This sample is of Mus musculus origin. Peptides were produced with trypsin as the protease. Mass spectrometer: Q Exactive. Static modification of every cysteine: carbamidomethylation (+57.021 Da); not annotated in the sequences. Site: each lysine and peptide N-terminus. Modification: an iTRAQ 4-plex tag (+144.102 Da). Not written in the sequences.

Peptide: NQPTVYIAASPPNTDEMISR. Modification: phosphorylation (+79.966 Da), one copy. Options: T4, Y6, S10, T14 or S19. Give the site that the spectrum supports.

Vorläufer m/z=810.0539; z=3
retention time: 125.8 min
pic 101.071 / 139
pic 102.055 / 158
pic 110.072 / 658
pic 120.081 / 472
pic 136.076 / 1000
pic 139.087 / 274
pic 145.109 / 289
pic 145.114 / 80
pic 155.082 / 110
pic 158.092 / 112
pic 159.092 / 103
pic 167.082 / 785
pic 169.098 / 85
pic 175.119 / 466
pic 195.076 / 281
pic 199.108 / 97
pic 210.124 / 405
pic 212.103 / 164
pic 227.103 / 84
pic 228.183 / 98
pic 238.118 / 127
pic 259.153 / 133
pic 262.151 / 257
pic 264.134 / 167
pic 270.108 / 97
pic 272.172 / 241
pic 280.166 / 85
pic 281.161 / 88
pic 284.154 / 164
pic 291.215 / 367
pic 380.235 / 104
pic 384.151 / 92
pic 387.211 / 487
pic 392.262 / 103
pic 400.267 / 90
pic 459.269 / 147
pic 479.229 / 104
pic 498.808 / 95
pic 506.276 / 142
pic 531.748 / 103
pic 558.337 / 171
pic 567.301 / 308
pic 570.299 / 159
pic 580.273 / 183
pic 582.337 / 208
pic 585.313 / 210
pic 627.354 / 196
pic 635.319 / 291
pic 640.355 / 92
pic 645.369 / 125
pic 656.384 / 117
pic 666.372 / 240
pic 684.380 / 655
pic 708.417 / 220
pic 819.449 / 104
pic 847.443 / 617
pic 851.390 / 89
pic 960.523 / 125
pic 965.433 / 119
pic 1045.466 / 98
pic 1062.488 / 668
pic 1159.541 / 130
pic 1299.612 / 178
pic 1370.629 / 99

With the modification at S10, the peptide reads NQPTVYIAAS[Phospho]PPNTDEMISR. On the basis of b6 at 847.443 and b7 at 960.523, the site that fits is S10, not Y6. When tested against y10++ at 580.273, y9 at 1062.488 and y10 at 1159.541, the placement at S10 holds and the placement at T14 does not. S10 fits b4 at 585.313, b5 at 684.380 and b6 at 847.443; the alternative, T4, fails to.

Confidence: 99%
Assignments: 101.071 is immonium Q; 102.055 is immonium E; 136.076 is immonium Y; 145.109 is tag ion; 158.092 is y1-NH3; 175.119 is y1; 199.108 is int. PT; 212.103 is int. PN; 259.153 is b1; 262.151 is y2; 387.211 is b2; 506.276 is y4; 531.748 is y9++; 567.301 is b4-H2O; 580.273 is y10++; 585.313 is b4; 635.319 is y5; 656.384 is a5; 666.372 is b5-H2O; 684.380 is b5; 819.449 is a6; 847.443 is b6; 851.390 is y7; 960.523 is b7; 965.433 is y8; 1045.466 is y9-NH3; 1062.488 is y9; 1159.541 is y10; 1370.629 is y13-H3PO4